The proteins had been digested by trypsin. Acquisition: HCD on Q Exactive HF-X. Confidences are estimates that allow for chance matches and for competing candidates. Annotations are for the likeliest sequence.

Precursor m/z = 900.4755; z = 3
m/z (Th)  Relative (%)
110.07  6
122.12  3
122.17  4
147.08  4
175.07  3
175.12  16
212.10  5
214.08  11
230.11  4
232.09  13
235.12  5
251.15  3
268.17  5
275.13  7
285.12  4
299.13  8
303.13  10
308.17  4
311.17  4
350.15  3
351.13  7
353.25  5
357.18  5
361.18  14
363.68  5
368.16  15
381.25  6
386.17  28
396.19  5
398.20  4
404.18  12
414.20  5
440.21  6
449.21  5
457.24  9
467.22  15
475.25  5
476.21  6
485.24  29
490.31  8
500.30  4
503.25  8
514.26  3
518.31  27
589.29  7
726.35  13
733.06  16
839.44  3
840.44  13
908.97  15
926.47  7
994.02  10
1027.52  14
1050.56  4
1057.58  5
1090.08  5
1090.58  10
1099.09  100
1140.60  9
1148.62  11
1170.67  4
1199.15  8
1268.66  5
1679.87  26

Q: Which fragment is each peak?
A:
175.12 → y1 +R
361.18 → y3 +AD
476.21 → y4 +D
589.29 → y5 +L
726.35 → y6 +H
363.68 → y6++
839.44 → y7 +L
926.47 → y8 +S
1027.52 → y9 +T
514.26 → y9++
1140.60 → y10 +I
1268.66 → y11 +Q
1679.87 → y15
840.44 → y15++
908.97 → y16++ +H
994.02 → y18++ +GI
1050.56 → y19++ +I
1099.09 → y20++ +P
1148.62 → y21++ +V
1199.15 → y22++ +T
175.07 → b2 +SS
232.09 → b3 +G
303.13 → b4 +A
404.18 → b5 +T
503.25 → b6 +V
1090.08 → y20-H2O++
1090.58 → y20-NH3++
214.08 → b3-H2O
285.12 → b4-H2O
386.17 → b5-H2O
485.24 → b6-H2O
147.08 → a2
275.13 → a4
475.25 → a6
212.10 → internal GAT-H2O
230.11 → internal GAT
235.12 → internal HP
251.15 → internal IH
268.17 → internal PIG
299.13 → internal PSN
308.17 → internal GIH
381.25 → internal PIGI
518.31 → internal PIGIH
110.07 → immonium H

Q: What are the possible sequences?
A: SSGATVPIGIHPSNLQITSLHLDADR
Match probability: 0.99

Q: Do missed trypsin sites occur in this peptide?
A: It has none.

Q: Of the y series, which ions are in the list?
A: y1, y3, y4, y5, y6, y7, y8, y9, y10, y11, y15, y16, y18, y19, y20, y21 and y22.